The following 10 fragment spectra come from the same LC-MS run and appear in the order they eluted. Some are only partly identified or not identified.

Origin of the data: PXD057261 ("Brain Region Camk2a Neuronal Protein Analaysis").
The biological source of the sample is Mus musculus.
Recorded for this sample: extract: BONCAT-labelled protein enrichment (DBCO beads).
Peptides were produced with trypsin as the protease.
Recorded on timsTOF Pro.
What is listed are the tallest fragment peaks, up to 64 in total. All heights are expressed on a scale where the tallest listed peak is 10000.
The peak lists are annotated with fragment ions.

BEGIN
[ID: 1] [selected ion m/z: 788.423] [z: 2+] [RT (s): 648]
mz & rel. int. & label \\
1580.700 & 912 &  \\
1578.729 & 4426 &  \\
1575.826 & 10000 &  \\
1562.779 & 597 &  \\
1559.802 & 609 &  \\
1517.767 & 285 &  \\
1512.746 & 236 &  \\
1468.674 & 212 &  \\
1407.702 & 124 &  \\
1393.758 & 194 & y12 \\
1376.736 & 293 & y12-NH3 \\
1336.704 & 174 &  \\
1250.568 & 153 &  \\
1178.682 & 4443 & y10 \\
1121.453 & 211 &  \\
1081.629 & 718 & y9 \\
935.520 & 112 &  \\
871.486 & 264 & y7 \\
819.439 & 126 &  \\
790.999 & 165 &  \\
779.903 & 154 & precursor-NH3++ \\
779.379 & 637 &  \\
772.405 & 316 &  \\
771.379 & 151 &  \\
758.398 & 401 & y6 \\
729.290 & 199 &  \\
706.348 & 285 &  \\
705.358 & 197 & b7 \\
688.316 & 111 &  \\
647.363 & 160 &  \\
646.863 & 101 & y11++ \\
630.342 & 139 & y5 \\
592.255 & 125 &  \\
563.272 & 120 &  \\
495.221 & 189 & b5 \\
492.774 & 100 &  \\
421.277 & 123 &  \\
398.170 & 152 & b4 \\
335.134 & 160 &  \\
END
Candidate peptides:
- (-18.01)-EATNPPIIQEEKPK | 55%

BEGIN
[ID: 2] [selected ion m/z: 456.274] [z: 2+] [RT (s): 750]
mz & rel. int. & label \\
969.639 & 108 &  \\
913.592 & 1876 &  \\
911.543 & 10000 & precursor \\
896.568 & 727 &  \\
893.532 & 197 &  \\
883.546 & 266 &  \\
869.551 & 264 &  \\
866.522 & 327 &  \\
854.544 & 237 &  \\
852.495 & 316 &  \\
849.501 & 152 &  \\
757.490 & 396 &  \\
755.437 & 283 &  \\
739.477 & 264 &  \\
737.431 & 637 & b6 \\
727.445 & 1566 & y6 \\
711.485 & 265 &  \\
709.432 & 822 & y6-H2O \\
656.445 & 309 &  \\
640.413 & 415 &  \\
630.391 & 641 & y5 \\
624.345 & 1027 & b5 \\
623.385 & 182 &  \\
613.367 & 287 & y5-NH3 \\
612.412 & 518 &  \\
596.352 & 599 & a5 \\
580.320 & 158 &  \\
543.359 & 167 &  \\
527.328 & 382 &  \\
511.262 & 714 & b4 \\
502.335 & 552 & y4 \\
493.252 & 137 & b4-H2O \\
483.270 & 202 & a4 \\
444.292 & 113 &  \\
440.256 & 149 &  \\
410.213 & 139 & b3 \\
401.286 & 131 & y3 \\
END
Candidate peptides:
- (+27.99)-RPQTLLR | 80%

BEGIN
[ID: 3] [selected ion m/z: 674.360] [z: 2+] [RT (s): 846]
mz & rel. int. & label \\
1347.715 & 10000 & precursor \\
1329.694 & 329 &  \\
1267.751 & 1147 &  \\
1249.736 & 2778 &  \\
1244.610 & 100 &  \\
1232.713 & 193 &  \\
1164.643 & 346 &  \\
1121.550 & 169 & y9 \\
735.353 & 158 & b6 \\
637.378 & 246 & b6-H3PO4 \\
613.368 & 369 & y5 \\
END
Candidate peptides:
- LLGQRS(+79.97)PVLER | 55%

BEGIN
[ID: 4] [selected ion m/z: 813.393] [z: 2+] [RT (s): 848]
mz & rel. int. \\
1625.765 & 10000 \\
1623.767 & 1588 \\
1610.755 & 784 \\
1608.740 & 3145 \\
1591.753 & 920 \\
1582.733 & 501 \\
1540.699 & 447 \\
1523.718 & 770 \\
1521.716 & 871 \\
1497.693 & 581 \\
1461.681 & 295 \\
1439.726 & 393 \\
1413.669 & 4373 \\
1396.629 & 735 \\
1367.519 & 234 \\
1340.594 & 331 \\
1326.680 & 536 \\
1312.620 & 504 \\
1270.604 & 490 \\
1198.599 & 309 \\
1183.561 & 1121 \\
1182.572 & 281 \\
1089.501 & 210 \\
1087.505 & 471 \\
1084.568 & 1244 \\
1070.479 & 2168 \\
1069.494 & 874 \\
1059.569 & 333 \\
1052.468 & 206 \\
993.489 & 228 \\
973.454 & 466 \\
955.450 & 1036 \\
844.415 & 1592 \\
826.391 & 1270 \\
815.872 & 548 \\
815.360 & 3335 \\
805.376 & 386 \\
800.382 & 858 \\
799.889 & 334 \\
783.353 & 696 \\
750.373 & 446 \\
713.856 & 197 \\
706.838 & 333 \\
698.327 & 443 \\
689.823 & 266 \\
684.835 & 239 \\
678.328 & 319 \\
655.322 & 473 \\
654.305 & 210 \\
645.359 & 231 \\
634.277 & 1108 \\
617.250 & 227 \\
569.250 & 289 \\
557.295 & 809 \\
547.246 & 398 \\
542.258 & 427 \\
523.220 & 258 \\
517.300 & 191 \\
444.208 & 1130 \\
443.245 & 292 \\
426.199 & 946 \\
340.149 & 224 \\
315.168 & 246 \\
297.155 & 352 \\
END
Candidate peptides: unknown

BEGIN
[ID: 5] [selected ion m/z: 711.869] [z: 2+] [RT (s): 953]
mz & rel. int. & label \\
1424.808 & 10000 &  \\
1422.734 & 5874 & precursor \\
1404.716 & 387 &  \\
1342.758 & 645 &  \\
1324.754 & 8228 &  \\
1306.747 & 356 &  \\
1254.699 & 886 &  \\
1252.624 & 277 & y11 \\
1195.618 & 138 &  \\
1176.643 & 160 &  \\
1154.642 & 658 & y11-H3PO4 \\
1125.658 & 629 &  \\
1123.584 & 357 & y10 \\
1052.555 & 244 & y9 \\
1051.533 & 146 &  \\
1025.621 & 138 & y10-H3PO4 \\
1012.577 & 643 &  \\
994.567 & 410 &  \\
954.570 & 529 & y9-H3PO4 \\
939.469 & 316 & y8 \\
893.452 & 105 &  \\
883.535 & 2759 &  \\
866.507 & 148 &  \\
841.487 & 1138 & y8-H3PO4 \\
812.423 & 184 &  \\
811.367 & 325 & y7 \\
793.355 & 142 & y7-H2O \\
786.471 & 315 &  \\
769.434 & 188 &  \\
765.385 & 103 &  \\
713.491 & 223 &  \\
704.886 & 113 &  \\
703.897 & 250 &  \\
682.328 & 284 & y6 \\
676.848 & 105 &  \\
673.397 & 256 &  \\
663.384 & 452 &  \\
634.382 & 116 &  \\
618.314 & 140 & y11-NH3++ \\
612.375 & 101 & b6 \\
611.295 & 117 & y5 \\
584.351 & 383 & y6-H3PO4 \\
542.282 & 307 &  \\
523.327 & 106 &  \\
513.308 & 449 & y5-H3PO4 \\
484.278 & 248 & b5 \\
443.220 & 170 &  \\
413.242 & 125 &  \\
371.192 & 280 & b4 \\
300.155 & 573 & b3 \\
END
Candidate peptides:
- AVEALKEAGS(+79.97)IVR | 90%
PTMs: phosphorylation on S10
Molecular formula: C58H104N17O22P
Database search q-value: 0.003

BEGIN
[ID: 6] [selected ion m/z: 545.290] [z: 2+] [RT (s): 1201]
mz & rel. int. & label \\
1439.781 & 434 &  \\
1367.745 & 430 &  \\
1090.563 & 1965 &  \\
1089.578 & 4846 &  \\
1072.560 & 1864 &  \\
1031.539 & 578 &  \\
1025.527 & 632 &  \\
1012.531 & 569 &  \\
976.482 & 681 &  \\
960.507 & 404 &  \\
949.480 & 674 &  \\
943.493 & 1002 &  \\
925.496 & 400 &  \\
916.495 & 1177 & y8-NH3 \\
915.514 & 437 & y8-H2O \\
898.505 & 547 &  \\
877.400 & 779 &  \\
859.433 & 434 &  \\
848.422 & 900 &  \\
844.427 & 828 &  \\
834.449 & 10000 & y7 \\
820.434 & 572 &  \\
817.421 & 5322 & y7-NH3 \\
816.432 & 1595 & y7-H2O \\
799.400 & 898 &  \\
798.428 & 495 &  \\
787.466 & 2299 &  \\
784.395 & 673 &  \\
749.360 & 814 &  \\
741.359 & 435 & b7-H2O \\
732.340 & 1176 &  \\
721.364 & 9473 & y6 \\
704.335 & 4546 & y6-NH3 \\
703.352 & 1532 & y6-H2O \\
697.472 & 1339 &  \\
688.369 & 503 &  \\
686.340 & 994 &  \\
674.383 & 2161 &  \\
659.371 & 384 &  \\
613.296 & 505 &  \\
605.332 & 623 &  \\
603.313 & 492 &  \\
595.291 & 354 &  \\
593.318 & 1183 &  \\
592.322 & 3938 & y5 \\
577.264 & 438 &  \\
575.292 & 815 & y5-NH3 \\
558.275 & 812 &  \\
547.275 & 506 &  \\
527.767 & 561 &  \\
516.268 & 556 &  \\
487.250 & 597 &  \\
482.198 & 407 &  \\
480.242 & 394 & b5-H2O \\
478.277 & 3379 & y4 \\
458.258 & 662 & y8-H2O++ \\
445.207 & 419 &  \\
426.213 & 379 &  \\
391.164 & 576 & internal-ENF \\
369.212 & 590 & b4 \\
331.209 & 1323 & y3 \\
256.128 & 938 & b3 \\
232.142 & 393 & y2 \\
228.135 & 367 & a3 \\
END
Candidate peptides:
- SS(-18.01)VLENFVGR | 40%
- S(-18.01)SVLENFVGR | 40%
Too few site-determining ions to place the modification firmly.

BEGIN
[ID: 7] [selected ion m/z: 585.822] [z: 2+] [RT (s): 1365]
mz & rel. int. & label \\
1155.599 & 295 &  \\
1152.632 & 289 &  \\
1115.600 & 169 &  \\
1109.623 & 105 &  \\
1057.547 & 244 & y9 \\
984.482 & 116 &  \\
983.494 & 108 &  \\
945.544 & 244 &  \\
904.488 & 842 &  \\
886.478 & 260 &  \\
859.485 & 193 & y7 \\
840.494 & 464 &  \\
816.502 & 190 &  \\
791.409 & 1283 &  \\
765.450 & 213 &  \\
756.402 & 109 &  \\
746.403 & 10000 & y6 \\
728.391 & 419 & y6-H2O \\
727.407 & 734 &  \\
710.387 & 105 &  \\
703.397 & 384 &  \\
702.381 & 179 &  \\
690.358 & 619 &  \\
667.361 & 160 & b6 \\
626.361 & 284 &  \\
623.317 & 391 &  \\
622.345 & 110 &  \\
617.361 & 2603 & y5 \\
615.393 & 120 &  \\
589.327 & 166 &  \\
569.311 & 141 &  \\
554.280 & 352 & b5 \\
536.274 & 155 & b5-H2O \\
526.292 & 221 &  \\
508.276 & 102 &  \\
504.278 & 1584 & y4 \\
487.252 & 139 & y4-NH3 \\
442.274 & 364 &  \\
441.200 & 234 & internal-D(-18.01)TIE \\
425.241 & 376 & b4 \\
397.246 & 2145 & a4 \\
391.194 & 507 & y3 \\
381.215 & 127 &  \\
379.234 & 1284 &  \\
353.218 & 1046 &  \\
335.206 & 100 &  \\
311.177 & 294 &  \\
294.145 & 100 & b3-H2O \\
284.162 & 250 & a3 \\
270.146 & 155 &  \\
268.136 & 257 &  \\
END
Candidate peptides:
- ID(-18.01)TIEIITDR | 45%
- IDT(-18.01)IEIITDR | 40%
Too few site-determining ions to place the modification firmly.

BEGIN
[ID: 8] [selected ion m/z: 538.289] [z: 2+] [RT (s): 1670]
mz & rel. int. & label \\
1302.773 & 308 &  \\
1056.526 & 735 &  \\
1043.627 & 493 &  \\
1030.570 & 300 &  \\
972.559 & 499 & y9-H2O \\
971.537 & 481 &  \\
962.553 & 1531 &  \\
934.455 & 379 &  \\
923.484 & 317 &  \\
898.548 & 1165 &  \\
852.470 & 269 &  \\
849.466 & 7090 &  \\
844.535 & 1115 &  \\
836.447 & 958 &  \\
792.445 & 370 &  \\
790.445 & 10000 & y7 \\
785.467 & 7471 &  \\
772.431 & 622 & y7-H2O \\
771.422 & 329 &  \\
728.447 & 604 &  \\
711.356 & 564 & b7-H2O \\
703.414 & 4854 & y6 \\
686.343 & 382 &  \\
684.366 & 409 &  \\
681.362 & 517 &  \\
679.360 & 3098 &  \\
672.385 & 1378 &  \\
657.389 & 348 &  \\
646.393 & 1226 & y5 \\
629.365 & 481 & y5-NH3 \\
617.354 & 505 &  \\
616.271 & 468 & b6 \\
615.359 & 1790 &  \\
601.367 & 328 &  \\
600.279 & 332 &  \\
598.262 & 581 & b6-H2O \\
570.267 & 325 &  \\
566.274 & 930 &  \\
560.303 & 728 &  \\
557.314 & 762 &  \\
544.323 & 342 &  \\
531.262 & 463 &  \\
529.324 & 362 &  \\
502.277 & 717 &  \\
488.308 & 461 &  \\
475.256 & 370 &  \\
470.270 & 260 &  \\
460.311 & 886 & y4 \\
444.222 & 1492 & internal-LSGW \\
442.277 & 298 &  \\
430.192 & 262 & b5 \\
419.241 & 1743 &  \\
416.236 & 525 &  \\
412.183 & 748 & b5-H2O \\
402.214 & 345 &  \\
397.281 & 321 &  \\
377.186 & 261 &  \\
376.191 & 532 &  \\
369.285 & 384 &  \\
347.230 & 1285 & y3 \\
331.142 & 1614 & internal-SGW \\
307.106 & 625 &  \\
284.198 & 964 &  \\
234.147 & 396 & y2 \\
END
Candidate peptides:
- (+27.99)-GSLSGWILSK | 80%

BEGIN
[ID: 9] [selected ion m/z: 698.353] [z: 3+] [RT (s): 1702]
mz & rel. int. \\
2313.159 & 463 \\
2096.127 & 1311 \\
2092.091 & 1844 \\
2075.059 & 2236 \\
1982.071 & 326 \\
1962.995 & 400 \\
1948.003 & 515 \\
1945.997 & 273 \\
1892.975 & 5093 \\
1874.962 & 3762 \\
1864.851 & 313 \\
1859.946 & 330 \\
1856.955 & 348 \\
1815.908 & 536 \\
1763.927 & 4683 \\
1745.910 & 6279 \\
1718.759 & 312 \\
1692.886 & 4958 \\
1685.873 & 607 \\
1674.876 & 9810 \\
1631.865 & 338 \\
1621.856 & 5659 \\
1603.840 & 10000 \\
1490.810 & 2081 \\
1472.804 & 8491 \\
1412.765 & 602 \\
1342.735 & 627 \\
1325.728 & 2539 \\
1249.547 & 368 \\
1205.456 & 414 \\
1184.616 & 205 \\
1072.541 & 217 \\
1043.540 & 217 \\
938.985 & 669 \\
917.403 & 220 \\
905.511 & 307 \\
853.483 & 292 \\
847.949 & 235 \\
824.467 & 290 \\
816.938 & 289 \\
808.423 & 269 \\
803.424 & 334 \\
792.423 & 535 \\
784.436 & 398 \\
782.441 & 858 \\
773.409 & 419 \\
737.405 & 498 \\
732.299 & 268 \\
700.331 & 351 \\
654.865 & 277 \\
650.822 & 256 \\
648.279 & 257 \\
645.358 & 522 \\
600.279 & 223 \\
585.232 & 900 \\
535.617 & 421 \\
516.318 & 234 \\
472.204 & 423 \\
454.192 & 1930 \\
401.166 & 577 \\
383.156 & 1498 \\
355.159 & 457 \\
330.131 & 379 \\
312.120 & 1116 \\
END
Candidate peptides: no reliable match

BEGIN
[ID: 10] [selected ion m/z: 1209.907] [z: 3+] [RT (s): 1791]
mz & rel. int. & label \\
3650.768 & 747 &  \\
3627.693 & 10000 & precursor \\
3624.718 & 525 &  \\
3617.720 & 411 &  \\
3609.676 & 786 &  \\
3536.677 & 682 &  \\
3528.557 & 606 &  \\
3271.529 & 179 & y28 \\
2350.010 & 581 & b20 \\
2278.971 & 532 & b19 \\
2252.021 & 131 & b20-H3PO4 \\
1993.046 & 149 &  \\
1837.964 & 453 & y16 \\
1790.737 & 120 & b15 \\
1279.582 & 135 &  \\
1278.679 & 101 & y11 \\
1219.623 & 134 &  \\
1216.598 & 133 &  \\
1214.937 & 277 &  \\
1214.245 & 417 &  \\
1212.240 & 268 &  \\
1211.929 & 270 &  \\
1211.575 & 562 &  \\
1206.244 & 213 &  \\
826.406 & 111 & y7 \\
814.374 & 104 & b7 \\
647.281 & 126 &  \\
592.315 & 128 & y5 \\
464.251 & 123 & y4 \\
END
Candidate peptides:
- ENIWDGVTTKTFC(+57.02)GT(+79.97)PDYIAPEIIAYQPYGK | 30%
- ENIWDGVTT(+79.97)KTFC(+57.02)GTPDYIAPEIIAYQPYGK | 20%
- ENIWDGVT(+79.97)TKTFC(+57.02)GTPDYIAPEIIAYQPYGK | 20%
- ENIWDGVTTKT(+79.97)FC(+57.02)GTPDYIAPEIIAYQPYGK | 15%
Too few site-determining ions to place the modification firmly.